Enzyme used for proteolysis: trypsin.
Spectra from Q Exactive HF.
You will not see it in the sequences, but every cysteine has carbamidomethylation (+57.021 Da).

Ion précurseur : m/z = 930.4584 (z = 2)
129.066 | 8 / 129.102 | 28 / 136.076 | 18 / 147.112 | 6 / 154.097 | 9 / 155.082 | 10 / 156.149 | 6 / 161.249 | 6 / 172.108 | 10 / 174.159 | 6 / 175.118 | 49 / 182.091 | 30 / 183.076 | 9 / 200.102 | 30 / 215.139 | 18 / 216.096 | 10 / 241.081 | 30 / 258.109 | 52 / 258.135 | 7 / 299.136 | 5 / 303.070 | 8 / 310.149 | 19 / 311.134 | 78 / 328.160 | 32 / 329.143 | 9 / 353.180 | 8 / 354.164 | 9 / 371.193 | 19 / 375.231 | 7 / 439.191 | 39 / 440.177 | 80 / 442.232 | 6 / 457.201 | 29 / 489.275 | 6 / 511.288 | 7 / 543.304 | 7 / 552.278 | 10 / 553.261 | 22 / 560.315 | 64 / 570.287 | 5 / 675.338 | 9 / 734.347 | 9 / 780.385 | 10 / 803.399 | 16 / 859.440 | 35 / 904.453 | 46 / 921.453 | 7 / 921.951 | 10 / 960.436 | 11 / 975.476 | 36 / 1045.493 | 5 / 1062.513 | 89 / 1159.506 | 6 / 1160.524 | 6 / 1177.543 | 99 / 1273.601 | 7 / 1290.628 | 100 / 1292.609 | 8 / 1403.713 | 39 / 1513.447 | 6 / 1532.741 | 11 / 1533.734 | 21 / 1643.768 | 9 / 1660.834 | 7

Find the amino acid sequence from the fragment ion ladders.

The 2+ precursor ion, m/z 930.4584, has neutral mass 1858.902 Da.

y ladder, read from the C-terminal end, beginning with water plus a proton (19.018):
y1 175.118: +156.100 = R
y3 375.231: +200.113 = a gap (could be L/I + S, or T + V, in either order)
y4 489.275: +114.044 = N
y5 560.315: +71.040 = A
y6 675.338: +115.023 = D
y7 803.399: +128.061 = Q
y8 904.453: +101.054 = T
y9 975.476: +71.023 = A
y10 1062.513: +87.037 = S
y11 1177.543: +115.030 = D
y12 1290.628: +113.085 = L/I
y13 1403.713: +113.085 = L/I
y14 1532.741: +129.028 = E
From the end of the y ladder to the whole peptide (MH+): 327.17 = an unassigned stretch

Here is the b series, read from the N-terminus and starting from a proton (1.007):
b2 200.102: +199.095 = a gap (could be A + Q, in either order)
b3 328.160: +128.058 = Q
b4 457.201: +129.041 = E
b5 570.287: +113.086 = L/I

What the steps support is <199.095>QELLDSATQDAN<200.113>R; they leave the rest open. Each L may be isoleucine.

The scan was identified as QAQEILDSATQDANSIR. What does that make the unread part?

- QA: calculated 199.096, observed 199.095
- SI: calculated 200.116, observed 200.113
The peptide's calculated mass is 1858.902 Da.

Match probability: 99%
Peaks accounted for:
1290.628 y12
1177.543 y11
1062.513 y10
440.177 b4-NH3
311.134 b3-NH3
560.315 y5
258.109 internal QE
175.118 y1
904.453 y8
1403.713 y13
439.191 b4-H2O
975.476 y9
328.160 b3
182.091 b2-H2O
200.102 b2
457.201 b4
553.261 b5-NH3
310.149 b3-H2O
371.193 internal QEI
803.399 y7
1532.741 y14
172.108 a2
552.278 b5-H2O
921.951 precursor-NH3++
780.385 b7-H2O
675.338 y6
329.143 internal AQE
183.076 b2-NH3
1643.768 y15-NH3
353.180 internal QEI-H2O
921.453 precursor-H2O++
375.231 y3
1273.601 y12-NH3
1660.834 y15
442.232 internal AQEI
1160.524 y11-NH3
489.275 y4
570.287 b5
1045.493 y10-NH3